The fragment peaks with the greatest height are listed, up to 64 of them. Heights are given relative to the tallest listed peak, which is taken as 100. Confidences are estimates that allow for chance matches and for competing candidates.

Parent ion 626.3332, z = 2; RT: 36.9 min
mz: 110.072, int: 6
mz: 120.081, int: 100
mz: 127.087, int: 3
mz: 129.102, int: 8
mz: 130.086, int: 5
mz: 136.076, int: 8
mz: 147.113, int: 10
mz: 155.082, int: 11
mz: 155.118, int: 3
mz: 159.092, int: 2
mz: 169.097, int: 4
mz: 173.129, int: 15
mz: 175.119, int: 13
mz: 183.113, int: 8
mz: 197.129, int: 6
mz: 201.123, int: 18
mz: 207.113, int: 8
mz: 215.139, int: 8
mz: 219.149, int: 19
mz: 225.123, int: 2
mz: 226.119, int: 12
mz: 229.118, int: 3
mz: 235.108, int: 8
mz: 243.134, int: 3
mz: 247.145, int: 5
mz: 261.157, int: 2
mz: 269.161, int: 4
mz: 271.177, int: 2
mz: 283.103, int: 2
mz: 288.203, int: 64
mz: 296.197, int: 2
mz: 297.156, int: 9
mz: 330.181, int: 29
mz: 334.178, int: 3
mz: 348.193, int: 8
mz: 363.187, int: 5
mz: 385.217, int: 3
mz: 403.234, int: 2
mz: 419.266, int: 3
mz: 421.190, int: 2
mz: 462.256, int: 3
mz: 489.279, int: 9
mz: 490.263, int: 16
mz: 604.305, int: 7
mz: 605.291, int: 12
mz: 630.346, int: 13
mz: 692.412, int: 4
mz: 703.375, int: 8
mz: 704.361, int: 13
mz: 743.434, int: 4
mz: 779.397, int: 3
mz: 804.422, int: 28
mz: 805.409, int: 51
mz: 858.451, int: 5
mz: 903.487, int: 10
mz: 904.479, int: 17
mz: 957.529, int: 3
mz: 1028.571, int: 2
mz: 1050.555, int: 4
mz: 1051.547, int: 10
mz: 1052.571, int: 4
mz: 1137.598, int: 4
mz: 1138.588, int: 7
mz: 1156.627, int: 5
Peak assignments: immonium F 120.081, a2 173.129, y1 175.119, b2-18 183.113, b2 201.123, int(SF-28) 207.113, int(FV-28) 219.149, int(N[Deamidated]L) 229.118, int(SF) 235.108, int(FV) 247.145, y2-17 271.177, y2 288.203, b3-18 330.181, int(SFV) 334.178, b3 348.193, y3 403.234, y4 490.263, y5 605.291, y6 704.361, y7 805.409, y8 904.479, y9 1051.547, y10 1138.588
Sequences that fit:
1) LSFVTVDSN[Deamidated]LR [0.99]
Calculated monoisotopic mass: 1250.6507 Da | Explained intensity: 64% | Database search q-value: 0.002 | Protein: Alpha-2-macroglobulin (A2M, Q7SIH1) | Protein positions: 350-360 | Protein's organism: Bos taurus | Measured neutral mass: 1250.652 Da | Residues the ladder does not order: none

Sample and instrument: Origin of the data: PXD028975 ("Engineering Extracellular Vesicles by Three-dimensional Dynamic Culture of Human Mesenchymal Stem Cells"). The sample comes from Homo sapiens. Peptides were produced with trypsin as the protease. Spectra from Q Exactive HF.